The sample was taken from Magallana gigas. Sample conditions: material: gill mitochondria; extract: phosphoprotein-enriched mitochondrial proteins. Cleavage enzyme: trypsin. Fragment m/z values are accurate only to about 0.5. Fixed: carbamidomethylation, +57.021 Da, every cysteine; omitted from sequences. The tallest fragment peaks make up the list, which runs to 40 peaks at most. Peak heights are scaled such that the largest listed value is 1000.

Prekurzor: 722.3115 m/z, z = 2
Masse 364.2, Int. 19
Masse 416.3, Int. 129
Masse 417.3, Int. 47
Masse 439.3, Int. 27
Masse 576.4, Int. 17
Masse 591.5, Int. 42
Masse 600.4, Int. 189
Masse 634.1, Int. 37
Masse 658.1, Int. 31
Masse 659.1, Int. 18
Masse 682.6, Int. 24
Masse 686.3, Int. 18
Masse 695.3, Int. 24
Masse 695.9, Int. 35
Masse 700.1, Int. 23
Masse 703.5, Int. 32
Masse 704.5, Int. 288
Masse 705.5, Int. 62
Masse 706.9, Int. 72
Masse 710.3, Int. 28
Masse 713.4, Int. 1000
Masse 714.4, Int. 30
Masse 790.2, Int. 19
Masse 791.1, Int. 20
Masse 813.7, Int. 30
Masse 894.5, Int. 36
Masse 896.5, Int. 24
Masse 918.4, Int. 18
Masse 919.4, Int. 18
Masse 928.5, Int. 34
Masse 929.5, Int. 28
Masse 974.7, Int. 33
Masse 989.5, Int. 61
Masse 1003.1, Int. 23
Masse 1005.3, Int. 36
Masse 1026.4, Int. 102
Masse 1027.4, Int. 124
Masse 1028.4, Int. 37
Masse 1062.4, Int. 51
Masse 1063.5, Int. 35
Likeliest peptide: EDHGSTNTYYTR
How sure: almost certain, 99%
Modifications: none | Theoretical neutral mass: 1442.6062 Da | Mass error: +1.5 ppm | Share of listed intensity explained: 44% | Cleavages seen: 2 of 11 | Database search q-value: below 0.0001 | Residues the ladder does not order: E1-D2, G4-R12
Interpreted peaks:
600.4,y10²⁺
713.4,precursor-H2O²⁺
1062.4,y9
1063.5,y9+i